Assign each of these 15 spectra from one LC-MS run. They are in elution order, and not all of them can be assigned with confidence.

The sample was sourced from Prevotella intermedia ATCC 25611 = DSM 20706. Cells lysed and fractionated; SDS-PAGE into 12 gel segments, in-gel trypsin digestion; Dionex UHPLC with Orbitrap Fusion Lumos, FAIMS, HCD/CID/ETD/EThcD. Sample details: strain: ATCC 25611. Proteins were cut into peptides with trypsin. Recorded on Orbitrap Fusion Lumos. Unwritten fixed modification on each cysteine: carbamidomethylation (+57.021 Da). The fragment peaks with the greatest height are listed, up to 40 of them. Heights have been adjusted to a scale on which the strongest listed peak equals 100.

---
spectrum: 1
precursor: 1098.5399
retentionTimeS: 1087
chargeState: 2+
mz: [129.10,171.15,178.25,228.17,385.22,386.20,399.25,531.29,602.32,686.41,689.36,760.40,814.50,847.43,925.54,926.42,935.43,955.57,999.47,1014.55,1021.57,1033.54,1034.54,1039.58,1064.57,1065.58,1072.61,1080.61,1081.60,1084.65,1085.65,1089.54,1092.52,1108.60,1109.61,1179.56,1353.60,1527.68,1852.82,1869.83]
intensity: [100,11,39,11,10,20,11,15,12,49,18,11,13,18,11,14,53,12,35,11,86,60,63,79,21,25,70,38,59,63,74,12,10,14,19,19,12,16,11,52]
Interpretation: VVKPSGTSSSSSASSSASAQQQK 0.99
Peaks accounted for: y4 531.29, y5 +A 602.32, y6 +S 689.36, y7 +A 760.40, y8 +S 847.43, y11 +ASS 1092.52, y12 +S 1179.56, y14 +SS 1353.60, y16 +SS 1527.68, y20 1869.83, y20++ 935.43, y21++ +K 999.47, y1-H2O 129.10, y3-H2O 385.22, y3-NH3 386.20, y20-NH3 1852.82, y20-H2O++ 926.42, a2 171.15, parent-H2O++ 1089.54

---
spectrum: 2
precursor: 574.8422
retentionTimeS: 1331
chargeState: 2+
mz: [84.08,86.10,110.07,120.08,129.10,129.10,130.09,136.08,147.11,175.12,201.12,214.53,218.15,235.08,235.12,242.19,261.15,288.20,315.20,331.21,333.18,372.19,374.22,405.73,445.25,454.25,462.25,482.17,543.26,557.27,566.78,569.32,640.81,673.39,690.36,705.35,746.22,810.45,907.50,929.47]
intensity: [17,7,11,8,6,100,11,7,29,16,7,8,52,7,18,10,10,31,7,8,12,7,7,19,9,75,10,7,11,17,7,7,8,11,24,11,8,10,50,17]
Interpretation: KIPHQVLN[+0.9840]AK 0.98
Peaks accounted for: y1 +K 147.11, y2 +A 218.15, y3 +N[+0.9840] 333.18, y6 +QVL 673.39, y7 +H 810.45, y7++ 405.73, y8 +P 907.50, y8++ 454.25, b2 +KI 242.19, y1-H2O 129.10, y1-NH3 130.09, y2-NH3 201.12, int(PH) 235.12, int(PHQV) 462.25, int(PHQVLN[+0.9840]) 690.36, imm(K-NH3) 84.08, imm(L/I) 86.10, imm(H) 110.07

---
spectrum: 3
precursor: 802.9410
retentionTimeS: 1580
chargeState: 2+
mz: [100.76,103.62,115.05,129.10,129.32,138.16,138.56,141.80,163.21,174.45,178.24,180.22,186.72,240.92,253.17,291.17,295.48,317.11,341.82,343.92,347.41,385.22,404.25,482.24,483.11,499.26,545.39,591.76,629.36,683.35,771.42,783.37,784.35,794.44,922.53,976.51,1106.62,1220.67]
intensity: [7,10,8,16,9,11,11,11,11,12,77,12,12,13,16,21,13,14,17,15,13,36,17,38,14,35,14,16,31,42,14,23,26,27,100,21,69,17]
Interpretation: KGGAANPSPPVGPALGSK 0.90
Peaks accounted for: y3 +GSK 291.17, y4 +L 404.25, y7 +GPA 629.36, y10 +PPV 922.53, y12 +PS 1106.62, y13 +N 1220.67, b5 385.22, b6 +N 499.26, b8 +PS 683.35, b11 +PPV 976.51, y1-H2O 129.10, b6-NH3 482.24, parent-NH3++ 794.44

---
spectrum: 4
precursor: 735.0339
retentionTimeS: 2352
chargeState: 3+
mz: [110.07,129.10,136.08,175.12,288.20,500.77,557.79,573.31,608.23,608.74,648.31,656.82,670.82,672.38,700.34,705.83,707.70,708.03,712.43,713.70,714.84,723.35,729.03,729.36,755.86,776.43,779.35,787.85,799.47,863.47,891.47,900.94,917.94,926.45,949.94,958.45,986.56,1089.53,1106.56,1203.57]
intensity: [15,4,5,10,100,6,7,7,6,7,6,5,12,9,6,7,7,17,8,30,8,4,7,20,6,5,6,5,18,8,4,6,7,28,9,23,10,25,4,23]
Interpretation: [+26.0157]-RGYGIVSGGTDNHSM[+15.9949]LLDLR 0.55
Peaks accounted for: y1 +R 175.12, y2 +L 288.20, y6 776.43, y7 +S 863.47, y8++ +H 500.77, y9++ +N 557.79, b5 573.31, b6 +V 672.38, b11 1089.53, b12 +N 1203.57, b13++ +H 670.82, b15++ +SM[+15.9949] 787.85, b17++ +LL 900.94, b18++ +D 958.45, y6-CH4SO 712.43, y7-CH4SO 799.47, y11-H2O++ 656.82, b14-NH3++ 705.83, b18-NH3++ 949.94, parent-CH4SO+++ 713.70, parent-H2O+++ 729.03, parent-NH3+++ 729.36, imm(H) 110.07, imm(Y) 136.08

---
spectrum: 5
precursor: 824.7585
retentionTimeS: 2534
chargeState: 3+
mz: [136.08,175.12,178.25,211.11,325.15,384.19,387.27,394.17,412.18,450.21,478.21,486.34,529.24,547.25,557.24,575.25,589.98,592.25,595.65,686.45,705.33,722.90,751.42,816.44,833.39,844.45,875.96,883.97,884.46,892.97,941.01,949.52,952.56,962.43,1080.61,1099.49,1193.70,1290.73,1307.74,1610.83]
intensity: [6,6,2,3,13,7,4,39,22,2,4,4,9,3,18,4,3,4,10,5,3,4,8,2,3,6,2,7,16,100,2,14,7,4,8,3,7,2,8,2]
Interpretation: [-18.0106]-EVNSYIPGEGHNLQEHSIVLVR 0.75
Peaks accounted for: y1 +R 175.12, y3 +LV 387.27, y4 +V 486.34, y6 +SI 686.45, y8 +EH 952.56, y9 +Q 1080.61, y10 +L 1193.70, y11 +N 1307.74, y12++ +H 722.90, y13++ +G 751.42, y15++ +GE 844.45, y16++ +P 892.97, y17++ +I 949.52, b2 +[-18.0106]-EV 211.11, b3 +N 325.15, b4 +S 412.18, b5 +Y 575.25, y16-H2O++ 883.97, y16-NH3++ 884.46, y17-NH3++ 941.01, b4-H2O 394.17, b5-H2O 557.24, a4 384.19, a5 547.25, int(PGEGH) 478.21, int(PGEGHN) 592.25, imm(Y) 136.08

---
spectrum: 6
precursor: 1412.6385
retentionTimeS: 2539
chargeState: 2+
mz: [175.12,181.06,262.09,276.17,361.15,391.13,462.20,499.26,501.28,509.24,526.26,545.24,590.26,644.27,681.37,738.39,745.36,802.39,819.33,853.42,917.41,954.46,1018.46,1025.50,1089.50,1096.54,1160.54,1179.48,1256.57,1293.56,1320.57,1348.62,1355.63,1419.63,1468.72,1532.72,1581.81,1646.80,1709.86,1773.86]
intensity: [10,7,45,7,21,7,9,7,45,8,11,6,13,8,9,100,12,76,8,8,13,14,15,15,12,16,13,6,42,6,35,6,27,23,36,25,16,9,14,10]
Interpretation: NMVTGAAQM[+31.9898]DGAILVCAATDGPM[+15.9949]PQTR 0.55 or NM[+31.9898]VTGAAQMDGAILVCAATDGPM[+15.9949]PQTR 0.25
Peaks accounted for, assuming the first: y1 +R 175.12, y2 +T 276.17, y4 +PQ 501.28, y6 +PM[+15.9949] 745.36, y7 +G 802.39, y8 +D 917.41, y9 +T 1018.46, y10 +A 1089.50, y11 +A 1160.54, y12 +C 1320.57, y13 +V 1419.63, y14 +L 1532.72, y17 +GAI 1773.86, b12 1179.48, y6-CH4SO 681.37, y7-CH4SO 738.39, y8-CH4SO 853.42, y9-CH4SO 954.46, y10-CH4SO 1025.50, y11-CH4SO 1096.54, y12-CH4SO 1256.57, y13-CH4SO 1355.63, y14-CH4SO 1468.72, y15-CH4SO 1581.81, y17-CH4SO 1709.86

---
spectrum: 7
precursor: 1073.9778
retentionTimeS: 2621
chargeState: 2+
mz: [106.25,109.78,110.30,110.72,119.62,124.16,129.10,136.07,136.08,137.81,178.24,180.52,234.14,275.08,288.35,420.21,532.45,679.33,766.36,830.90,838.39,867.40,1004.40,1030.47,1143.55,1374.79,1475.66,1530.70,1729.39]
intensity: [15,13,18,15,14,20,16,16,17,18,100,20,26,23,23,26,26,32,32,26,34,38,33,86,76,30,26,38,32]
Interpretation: ASDDDICNILYTSGTTGESK 0.90
Peaks accounted for: y2 +SK 234.14, y4 +GE 420.21, y7 +GTT 679.33, y8 +S 766.36, y9 +T 867.40, y10 +Y 1030.47, y11 +L 1143.55, y14 +CNI 1530.70, b9 1004.40, y1-H2O 129.10, int(CN) 275.08, imm(Y) 136.08

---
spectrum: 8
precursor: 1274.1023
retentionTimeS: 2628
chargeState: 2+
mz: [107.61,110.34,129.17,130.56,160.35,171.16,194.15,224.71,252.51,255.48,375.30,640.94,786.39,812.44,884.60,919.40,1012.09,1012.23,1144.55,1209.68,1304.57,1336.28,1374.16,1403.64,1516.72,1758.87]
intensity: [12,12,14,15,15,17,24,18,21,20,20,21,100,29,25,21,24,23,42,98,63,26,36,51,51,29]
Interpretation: VTGAAQM[+15.9949]DGAILVCAATDGPMPQTR 0.60
Peaks accounted for: y7 786.39, y12 1304.57, y14 +LV 1516.72, b12 1144.55, b14 +VC 1403.64

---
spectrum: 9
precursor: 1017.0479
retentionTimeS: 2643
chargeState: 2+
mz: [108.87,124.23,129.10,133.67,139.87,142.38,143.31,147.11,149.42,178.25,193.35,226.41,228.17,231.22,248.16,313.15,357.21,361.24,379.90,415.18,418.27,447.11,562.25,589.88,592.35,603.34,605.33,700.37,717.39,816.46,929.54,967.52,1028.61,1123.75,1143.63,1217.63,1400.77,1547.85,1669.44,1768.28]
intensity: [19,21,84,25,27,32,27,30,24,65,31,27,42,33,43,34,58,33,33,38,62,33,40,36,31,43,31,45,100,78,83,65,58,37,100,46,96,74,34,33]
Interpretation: VKEEFGSIDVLVNNAGITK 0.99
Peaks accounted for: y1 +K 147.11, y2 +T 248.16, y3 +I 361.24, y4 +G 418.27, y6 +NA 603.34, y7 +N 717.39, y8 +V 816.46, y9 +L 929.54, y10 +V 1028.61, y11 +D 1143.63, y14 +GSI 1400.77, y15 +F 1547.85, y18++ +KEE 967.52, b2 +VK 228.17, b3 +E 357.21, b11 1217.63, y1-H2O 129.10, y7-NH3 700.37

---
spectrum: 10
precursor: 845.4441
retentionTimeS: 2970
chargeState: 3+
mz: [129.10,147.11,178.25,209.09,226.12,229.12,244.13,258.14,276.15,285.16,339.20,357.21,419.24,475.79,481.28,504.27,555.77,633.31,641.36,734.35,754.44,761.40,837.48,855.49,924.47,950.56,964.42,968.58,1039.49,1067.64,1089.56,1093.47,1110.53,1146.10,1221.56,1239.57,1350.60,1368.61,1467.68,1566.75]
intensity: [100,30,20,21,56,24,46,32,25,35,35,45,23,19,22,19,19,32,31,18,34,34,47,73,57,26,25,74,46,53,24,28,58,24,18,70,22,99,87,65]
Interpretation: RILDE[+14.0157]LTLCRSDLEAQMESLK 0.35
Peaks accounted for: y1 +K 147.11, b5 641.36, b6 +L 754.44, b7 +T 855.49, b8 +L 968.58, y1-H2O 129.10, b4-NH3 481.28, b7-H2O 837.48, b7-H2O++ 419.24, b8-H2O 950.56, b8-H2O++ 475.79

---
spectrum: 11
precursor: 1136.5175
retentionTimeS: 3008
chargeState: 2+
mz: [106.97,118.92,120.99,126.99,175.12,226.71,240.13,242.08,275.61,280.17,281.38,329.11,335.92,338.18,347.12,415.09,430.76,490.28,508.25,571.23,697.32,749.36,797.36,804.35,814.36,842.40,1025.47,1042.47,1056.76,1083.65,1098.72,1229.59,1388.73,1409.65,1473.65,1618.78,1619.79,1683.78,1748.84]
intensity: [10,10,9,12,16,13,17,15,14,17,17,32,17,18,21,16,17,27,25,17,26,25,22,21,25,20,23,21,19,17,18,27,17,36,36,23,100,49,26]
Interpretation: SDGSLEPLSM[+15.9949]N[+0.9840]VIDTGMGFER 0.55 or SDGSLEPLSM[+15.9949]NVIDTGMGFER via the M+1 peak 0.35
Peaks accounted for, assuming the first: y1 +R 175.12, y4 +GFE 508.25, y7 +TGM 797.36, y9 +ID 1025.47, y13 1473.65, y15 +PL 1683.78, y15++ 842.40, b4 347.12, b3-H2O 242.08, b4-H2O 329.11, b6-H2O 571.23

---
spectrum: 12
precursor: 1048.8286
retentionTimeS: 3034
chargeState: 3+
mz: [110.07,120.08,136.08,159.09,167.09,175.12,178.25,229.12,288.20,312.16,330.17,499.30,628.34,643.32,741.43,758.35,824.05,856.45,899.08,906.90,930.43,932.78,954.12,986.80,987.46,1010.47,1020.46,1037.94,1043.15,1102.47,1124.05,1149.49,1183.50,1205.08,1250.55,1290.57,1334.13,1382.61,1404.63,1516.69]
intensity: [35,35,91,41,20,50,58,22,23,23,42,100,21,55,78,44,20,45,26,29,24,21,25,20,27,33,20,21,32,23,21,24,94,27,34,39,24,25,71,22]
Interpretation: VADDFDADKILSVM[+15.9949]NEITEAQDESSDLR via the M+2 peak 0.60
Peaks accounted for: y1 +R 175.12, y2 +L 288.20, y9 1020.46, y10 +E 1149.49, y11 +T 1250.55, y21++ 1205.08, imm(F) 120.08

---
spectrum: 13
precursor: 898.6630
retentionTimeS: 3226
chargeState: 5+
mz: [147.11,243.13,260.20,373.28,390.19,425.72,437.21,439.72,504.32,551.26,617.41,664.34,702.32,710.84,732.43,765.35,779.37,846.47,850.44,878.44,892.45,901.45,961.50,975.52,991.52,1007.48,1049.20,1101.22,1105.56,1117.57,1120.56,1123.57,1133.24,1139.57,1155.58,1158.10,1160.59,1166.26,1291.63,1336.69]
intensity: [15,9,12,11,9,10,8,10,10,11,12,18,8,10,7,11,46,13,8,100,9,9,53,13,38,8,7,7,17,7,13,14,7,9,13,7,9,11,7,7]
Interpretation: LGEHNIDVLEGNEQFINAAKIITHPNFNGNTLD[+14.0157]NDIMLIK 0.20 or LGEHNIDVLEGNE[+14.0157]QFINAAKIITHPNFNGNTLDNDIMLIK 0.15
Peaks accounted for, assuming the first: y1 +K 147.11, y2 +I 260.20, y3 +L 373.28, y4 +M 504.32, y5 +I 617.41, y6 +D 732.43, y7 +N 846.47, y8 +D[+14.0157] 975.52, b4 437.21, b5 +N 551.26, b6 +I 664.34, b7 +D 779.37, b7++ 390.19, b8 +V 878.44, b8++ 439.72, b9 +L 991.52, b10 +E 1120.56, b12 +GN 1291.63, b13++ +E 710.84, a8 850.44, int(LE) 243.13

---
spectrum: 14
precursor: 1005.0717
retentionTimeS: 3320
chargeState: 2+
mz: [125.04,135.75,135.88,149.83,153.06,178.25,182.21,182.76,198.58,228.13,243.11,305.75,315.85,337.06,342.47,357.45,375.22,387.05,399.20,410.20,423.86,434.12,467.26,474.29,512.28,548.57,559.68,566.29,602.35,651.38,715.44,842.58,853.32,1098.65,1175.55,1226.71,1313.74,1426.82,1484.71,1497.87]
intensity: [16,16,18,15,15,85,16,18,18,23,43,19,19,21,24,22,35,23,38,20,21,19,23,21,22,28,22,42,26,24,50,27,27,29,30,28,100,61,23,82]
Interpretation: GVQNLALSQGNVILQVLDK 0.99
Peaks accounted for: y3 +LDK 375.22, y4 +V 474.29, y5 +Q 602.35, y6 +L 715.44, y10 1098.65, y11 +Q 1226.71, y12 +S 1313.74, y13 +L 1426.82, y14 +A 1497.87, b4 399.20, b5 +L 512.28, b6-NH3 566.29, int(VQ) 228.13, int(QN) 243.11

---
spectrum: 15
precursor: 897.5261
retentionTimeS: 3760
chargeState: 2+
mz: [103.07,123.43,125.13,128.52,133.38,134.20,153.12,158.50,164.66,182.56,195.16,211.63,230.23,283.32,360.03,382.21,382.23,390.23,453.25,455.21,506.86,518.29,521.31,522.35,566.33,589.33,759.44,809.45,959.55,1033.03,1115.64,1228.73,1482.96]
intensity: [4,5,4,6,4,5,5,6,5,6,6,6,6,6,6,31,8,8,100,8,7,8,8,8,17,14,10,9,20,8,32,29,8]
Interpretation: [+26.0157]-LGANAILGVSLAVAQTAAK 0.90
Peaks accounted for: y4 390.23, y5 +Q 518.29, y6 +A 589.33, y8 +AV 759.44, y10 +SL 959.55, y12 +GV 1115.64, y13 +L 1228.73, b4 382.21, b5 +A 453.25, b6 +I 566.33